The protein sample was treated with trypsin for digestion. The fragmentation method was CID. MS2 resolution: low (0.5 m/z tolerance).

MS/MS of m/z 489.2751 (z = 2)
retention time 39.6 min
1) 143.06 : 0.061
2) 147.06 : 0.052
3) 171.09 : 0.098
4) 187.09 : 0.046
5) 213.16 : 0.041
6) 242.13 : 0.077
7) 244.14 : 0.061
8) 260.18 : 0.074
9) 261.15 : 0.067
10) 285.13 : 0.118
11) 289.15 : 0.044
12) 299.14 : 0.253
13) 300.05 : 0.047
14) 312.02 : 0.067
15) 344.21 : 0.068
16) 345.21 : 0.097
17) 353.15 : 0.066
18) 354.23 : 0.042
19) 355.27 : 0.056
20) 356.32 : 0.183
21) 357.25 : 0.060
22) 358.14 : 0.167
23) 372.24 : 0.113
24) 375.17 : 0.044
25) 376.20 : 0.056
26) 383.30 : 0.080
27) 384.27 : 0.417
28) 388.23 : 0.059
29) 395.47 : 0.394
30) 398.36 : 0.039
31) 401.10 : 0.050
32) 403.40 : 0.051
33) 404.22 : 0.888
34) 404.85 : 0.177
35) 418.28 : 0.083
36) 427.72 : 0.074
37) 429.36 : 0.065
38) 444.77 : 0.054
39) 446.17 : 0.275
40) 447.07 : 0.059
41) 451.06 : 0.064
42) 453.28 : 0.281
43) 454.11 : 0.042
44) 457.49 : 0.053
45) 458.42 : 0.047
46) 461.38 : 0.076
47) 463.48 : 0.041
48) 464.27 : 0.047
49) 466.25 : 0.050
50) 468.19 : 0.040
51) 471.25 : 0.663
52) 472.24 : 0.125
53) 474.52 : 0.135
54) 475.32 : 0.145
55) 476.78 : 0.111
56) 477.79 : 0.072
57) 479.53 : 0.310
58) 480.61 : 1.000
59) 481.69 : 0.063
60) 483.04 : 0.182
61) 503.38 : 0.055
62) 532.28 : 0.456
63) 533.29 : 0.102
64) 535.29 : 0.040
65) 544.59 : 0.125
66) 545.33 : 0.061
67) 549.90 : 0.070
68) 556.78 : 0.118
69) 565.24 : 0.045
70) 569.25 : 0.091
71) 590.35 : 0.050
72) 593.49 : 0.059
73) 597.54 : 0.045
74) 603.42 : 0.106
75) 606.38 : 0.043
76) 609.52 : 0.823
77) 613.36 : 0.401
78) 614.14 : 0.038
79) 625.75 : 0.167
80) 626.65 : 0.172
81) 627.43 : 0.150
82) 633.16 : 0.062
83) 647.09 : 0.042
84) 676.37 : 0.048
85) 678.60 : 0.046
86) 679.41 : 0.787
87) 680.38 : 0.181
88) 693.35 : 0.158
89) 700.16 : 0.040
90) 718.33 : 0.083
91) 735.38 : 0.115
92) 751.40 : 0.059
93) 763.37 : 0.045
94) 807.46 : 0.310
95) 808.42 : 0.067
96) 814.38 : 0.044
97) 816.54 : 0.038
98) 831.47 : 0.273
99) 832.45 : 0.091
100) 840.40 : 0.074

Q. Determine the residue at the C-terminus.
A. Lysine (K).

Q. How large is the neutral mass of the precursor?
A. In daltons, 976.536, from (m/z − 1.00728) × 2.

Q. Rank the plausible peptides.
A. GIQFGSQIK, probability 0.99

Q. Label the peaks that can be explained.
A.
ion	m/z
y1	147.06
y2	260.18
y3	388.23
y4	475.32
y5	532.28
y6	679.41
y7	807.46
y7²⁺	404.22
b2	171.09
b3	299.14
b4	446.17
b5	503.38
b6	590.35
b7	718.33
b8	831.47
a2	143.06
a4	418.28
precursor-H2O²⁺	480.61
b4 iso1	447.07
y5 iso1	533.29
y6 iso1	680.38
y7 iso1	808.42
b8 iso1	832.45

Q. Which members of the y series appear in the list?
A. y1, y2, y3, y4, y5, y6 and y7.

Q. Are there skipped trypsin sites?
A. None were missed.